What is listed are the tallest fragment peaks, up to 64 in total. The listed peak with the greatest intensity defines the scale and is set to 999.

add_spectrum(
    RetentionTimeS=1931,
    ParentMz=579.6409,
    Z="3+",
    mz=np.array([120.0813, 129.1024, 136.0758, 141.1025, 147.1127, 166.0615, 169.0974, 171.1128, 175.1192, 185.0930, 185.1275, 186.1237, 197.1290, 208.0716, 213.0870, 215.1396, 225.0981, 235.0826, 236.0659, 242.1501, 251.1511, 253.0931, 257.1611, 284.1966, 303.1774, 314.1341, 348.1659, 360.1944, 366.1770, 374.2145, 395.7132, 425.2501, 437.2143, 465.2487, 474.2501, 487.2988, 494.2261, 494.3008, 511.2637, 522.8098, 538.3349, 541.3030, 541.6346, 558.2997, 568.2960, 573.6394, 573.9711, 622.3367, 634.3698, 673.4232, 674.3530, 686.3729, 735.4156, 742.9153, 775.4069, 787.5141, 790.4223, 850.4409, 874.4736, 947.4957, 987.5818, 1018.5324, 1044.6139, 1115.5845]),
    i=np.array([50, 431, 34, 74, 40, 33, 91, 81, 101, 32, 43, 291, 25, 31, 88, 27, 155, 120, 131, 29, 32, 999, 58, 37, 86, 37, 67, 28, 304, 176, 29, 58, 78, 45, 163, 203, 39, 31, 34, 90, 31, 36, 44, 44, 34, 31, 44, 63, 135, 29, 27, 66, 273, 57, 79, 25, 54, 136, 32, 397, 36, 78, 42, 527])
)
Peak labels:
- 175.1192: y1
- 303.1774: y3
- 374.2145: y4
- 487.2988: y5
- 634.3698: y6
- 735.4156: y7
- 850.4409: y8
- 947.4957: y9
- 474.2501: y9 2+
- 1018.5324: y10
- 1115.5845: y11
- 558.2997: y11 2+
- 686.3729: y14 2+
- 742.9153: y15 2+
- 253.0931: b2
- 366.1770: b3
- 437.2143: b4
- 622.3367: b6
- 360.1944: b7 2+
- 790.4223: b8
- 395.7132: b8 2+
- 465.2487: y9-H2O 2+
- 235.0826: b2-H2O
- 348.1659: b3-H2O
- 225.0981: a2
- 573.6394: precursor-H2O 3+
- 573.9711: precursor-NH3 3+
- 141.1025: internal PA-CO
- 169.0974: internal PA
- 185.0930: internal PD-CO
- 185.1275: internal LA
- 186.1237: internal GK
- 213.0870: internal PD
- 242.1501: internal LAG
- 251.1511: internal HL
- 257.1611: internal AGK
- 314.1341: internal PDT
- 120.0813: imm(F)
Call: DHLAGKPAPDTFLAGAR
Posterior probability: 0.99
Modified residues: none
Molecular formula: C77H121N23O23
Precursor mass error: +0.2 ppm
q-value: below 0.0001
Protein match: Beta-phosphoglucomutase (pgcM, Q0RBC9)
Residues: 170-186
Taxon: Frankia alni
Order not fixed by the main ion series: D1-H2, G5-K6, G15-A16

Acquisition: The material is from Frankia alni ACN14a. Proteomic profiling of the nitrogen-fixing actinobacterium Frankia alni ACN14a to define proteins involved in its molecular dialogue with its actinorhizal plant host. Sample conditions: strain: ACN14a. For digestion, trypsin was used. Data acquired on Q Exactive.